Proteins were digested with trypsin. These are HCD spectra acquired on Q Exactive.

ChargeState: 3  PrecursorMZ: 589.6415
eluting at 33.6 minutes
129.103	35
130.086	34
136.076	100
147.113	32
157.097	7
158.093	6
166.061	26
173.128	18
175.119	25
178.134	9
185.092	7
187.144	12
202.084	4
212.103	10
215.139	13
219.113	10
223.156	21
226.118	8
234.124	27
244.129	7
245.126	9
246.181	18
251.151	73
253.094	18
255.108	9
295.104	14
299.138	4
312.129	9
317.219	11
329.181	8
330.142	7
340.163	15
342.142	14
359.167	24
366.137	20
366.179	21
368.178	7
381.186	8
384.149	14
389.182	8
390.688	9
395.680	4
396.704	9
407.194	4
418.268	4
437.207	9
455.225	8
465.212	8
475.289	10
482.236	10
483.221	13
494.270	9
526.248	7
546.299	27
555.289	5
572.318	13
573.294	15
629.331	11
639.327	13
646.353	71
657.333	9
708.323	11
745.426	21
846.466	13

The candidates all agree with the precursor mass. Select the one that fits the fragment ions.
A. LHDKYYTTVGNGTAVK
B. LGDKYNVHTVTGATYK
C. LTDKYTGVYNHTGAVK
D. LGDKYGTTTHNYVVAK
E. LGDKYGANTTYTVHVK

Option A: LHDKYYTTVGNGTAVK. Totals of matched b and y ions: 12 for A, 1 for B, 5 for C, 2 for D and 2 for E.

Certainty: 99%
Identified fragments: Y immonium at 136.076 | b2 at 251.151 | y7 at 646.353 | y1-H2O at 129.103 | y1-NH3 at 130.086 | y1 at 147.113 | y8 at 745.426 | a2 at 223.156 | b3 at 366.179 | y2 at 246.181 | internal HD at 253.094 | b5-H2O at 639.327 | y9 at 846.466 | y7-NH3 at 629.331 | y3 at 317.219 | y5 at 475.289 | b5 at 657.333 | b4 at 494.270 | internal GTAV at 329.181 | internal HDK at 381.186 | internal VG at 157.097 | internal GNGT at 330.142 | internal DK at 244.129 | internal DKY at 407.194 | y4 at 418.268